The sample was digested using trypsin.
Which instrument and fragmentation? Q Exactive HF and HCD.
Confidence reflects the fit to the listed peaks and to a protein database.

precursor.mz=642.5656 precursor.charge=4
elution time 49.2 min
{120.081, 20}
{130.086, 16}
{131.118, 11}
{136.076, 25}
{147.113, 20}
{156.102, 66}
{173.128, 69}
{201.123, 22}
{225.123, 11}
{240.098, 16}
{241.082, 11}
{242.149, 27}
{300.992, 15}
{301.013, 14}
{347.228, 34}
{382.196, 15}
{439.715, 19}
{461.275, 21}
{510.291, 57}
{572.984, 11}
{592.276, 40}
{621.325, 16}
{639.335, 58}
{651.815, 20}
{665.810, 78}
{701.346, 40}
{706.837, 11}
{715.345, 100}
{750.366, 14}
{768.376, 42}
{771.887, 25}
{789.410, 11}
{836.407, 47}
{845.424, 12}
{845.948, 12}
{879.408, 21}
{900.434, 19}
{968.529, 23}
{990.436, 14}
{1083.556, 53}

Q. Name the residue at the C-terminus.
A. K, that is, lysine.

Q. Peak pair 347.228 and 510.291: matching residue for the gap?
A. Gap of 163.063 observed, consistent with residue mass 163.063 for tyrosine (Y).

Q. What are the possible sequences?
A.
* LQQFFNHHMFVLEQEEYK[+72.0211]K (prob. 0.85)

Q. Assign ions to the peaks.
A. {"715.345": "b11^2+", "665.810": "b10^2+", "639.335": "y4", "510.291": "y3", "836.407": "b13^2+", "768.376": "y5", "592.276": "b9^2+", "347.228": "y2", "242.149": "b2", "136.076": "imm Y", "771.887": "b12^2+", "879.408": "y6-NH3", "147.113": "y1", "120.081": "imm F", "900.434": "b14^2+", "439.715": "y6-H2O^2+", "621.325": "y4-H2O", "130.086": "y1-NH3", "750.366": "y5-H2O", "706.837": "b11-NH3^2+", "225.123": "b2-NH3"}

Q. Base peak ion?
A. The peak at m/z 715.345 is the ion b11^2+, which here means the first 11 residues (LQQFFNHHMFV), charge 2+.